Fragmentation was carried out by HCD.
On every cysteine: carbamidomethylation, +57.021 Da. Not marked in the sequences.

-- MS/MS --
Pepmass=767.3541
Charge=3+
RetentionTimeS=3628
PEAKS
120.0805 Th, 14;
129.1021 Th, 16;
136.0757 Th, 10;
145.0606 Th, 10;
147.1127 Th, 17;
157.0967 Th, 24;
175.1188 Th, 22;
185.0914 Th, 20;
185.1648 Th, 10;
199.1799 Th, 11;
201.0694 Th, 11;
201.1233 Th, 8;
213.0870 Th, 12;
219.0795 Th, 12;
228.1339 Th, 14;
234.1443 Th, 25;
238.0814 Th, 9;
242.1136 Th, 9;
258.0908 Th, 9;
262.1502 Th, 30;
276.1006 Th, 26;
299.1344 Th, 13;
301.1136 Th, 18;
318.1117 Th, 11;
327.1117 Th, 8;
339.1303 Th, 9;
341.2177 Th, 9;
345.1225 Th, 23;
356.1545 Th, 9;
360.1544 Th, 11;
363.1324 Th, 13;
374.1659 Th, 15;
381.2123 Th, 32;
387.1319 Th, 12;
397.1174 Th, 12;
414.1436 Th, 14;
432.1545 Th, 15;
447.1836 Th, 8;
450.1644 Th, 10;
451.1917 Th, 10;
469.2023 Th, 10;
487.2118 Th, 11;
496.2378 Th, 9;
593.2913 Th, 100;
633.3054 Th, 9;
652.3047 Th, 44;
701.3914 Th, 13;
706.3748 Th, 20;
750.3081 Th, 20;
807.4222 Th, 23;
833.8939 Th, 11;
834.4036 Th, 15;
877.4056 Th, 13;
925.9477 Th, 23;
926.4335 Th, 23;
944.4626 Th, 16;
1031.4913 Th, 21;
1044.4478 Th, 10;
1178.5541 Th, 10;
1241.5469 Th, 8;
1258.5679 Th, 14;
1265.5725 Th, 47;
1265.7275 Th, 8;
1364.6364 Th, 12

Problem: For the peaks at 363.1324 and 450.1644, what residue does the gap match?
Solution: Here the gap is 87.0320, a match for serine (S) with its residue mass of 87.0320.

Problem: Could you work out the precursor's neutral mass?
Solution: First m/z − 1.00728, then × 3: 2299.040 Da.

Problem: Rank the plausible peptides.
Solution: SGMSSPSGGSTVSFSHTLPDFSK
Certainty: secure, 99%

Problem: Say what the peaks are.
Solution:
147.1127	y1
234.1443	y2
381.2123	y3
496.2378	y4
593.2913	y5
706.3748	y6
807.4222	y7
633.3054	y11^2
925.9477	y18^2
145.0606	b2
276.1006	b3
363.1324	b4
450.1644	b5
129.1021	y1-H2O
258.0908	b3-H2O
345.1225	b4-H2O
432.1545	b5-H2O
242.1136	int PSG
299.1344	int PSGG
360.1544	int PDF
447.1836	int PDFS
487.2118	int PSGGST
120.0805	F immonium

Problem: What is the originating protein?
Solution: Tensin-1 (TNS1, Q9HBL0), residues 1521 to 1543.

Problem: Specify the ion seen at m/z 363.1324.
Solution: The signal at m/z 363.1324 corresponds to b4, namely the first 4 residues (SGMS), charge 1+.

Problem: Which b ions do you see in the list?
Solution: b2, b3, b4 and b5.

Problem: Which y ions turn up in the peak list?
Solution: y1, y2, y3, y4, y5, y6, y7, y11 and y18.